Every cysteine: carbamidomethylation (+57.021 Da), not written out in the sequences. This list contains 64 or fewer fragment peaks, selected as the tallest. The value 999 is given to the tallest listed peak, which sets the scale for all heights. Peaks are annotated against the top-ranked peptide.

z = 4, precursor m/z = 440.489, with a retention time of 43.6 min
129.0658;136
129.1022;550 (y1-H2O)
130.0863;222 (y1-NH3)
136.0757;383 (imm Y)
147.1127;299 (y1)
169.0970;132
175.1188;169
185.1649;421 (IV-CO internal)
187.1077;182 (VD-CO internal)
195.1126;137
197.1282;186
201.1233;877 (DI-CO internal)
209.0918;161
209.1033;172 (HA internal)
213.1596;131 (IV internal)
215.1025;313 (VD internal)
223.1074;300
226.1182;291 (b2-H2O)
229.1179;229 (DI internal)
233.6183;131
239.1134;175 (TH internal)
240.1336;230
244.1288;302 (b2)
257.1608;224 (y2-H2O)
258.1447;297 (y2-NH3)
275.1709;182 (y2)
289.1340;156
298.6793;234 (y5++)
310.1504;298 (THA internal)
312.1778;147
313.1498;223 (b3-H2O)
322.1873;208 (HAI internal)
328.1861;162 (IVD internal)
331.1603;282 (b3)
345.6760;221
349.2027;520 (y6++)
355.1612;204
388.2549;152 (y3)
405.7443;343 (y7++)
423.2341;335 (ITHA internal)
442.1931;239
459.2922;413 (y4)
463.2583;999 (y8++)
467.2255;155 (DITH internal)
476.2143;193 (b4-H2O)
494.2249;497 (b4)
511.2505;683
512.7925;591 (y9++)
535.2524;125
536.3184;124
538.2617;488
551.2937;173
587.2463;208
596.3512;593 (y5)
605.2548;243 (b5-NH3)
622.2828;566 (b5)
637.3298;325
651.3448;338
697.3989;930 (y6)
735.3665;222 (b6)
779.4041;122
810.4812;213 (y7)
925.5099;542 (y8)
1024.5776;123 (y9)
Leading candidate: DKSYQIVDITHAIQK
Estimated confidence: very strong, 99%
PTMs: none
Elemental formula: C78H127N21O25
Monoisotopic mass: 1757.9312 Da
Explained intensity: 74%
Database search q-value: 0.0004
Protein: Phosphotransferase RcsD (rcsD, P39838)
Taxon: Escherichia coli
Measured neutral mass: 1757.927 Da

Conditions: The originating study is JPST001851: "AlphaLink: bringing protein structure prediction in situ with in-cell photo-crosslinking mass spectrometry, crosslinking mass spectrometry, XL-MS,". Sample: Escherichia coli. Escherichia coli K12 cells were grown with the photo-reactive amino acid photo-leucine and UV crosslinked in vivo; the membrane fraction was digested and crosslinked peptides enriched by strong cation exchange and size-exclusion chromatography. The crosslinks serve as distance restraints for AlphaLink, a modified AlphaFold2 that integrates experimental contacts into structure prediction. Sample conditions: run type: fraction series; strain: K12; material: cells; treatment: photo-leucine labelling and in-cell UV crosslinking; dose: 0.75 mM photo-leucine; time: 22 h growth; medium: M9 minimal medium with 0.2% glucose; extract: membrane fraction, crosslinked peptides enriched by SCX and SEC; fraction: SCX20_SEC10. The proteins were cleaved with trypsin. The experiment used Orbitrap Fusion Lumos as its mass spectrometer.